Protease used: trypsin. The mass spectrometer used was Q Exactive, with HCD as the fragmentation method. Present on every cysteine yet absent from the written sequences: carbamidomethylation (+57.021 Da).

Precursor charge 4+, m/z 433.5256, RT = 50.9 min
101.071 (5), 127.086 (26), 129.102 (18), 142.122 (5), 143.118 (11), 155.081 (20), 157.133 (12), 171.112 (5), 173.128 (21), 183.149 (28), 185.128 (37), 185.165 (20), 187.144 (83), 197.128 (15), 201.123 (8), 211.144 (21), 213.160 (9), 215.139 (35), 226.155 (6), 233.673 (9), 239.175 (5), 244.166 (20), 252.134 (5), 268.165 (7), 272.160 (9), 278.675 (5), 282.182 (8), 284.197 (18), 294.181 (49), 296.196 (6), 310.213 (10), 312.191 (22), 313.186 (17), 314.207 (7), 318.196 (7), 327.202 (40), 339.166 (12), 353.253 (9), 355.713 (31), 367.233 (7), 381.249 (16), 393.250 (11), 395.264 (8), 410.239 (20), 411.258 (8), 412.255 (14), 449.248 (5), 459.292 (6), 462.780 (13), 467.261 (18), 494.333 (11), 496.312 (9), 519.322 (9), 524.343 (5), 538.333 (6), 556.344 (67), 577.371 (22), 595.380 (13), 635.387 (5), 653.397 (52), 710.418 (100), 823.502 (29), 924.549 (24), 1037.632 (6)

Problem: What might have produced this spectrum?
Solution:
1. IAVPITVITLGPPSKPK, 99%

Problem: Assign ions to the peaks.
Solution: {"y2": 244.166, "y4": 459.292, "y5": 556.344, "y5^2": 278.675, "y6": 653.397, "y6^2": 327.202, "y7": 710.418, "y7^2": 355.713, "y8": 823.502, "y8^2": 412.255, "y9": 924.549, "y9^2": 462.780, "y10": 1037.632, "y10^2": 519.322, "b2": 185.128, "b3": 284.197, "b4": 381.249, "b5": 494.333, "b6": 595.380, "y1-18": 129.102, "y2-18": 226.155, "y5-18": 538.333, "y6-18": 635.387, "y6-18^2": 318.196, "b6-18": 577.371, "a2": 157.133, "a4": 353.253, "internal GP-28": 127.086, "internal AV-28": 143.118, "internal GP": 155.081, "internal AV": 171.112, "internal TV-28": 173.128, "internal PI-28": 183.149, "internal VI-28": 185.165, "internal IT-28": 187.144, "internal VP": 197.128, "internal TV": 201.123, "internal PI": 211.144, "internal VI": 213.160, "internal IT": 215.139, "internal GPP": 252.134, "internal AVP": 268.165, "internal TLG": 272.160, "internal PIT-18": 294.181, "internal ITV-18": 296.196, "internal VPI": 310.213, "internal PIT": 312.191, "internal PSK": 313.186, "internal ITV": 314.207, "internal GPPS": 339.166, "internal PPSK": 410.239, "internal VPIT": 411.258, "internal PITVI": 524.343}

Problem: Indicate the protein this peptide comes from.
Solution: Titin (TTN, Q8WZ42), residues 28572 to 28588.

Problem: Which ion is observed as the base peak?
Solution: The ion observed at m/z 710.418 is y7. It represents the last 7 residues (GPPSKPK), charge 1+.

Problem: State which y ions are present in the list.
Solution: y2, y4, y5, y6, y7, y8, y9 and y10.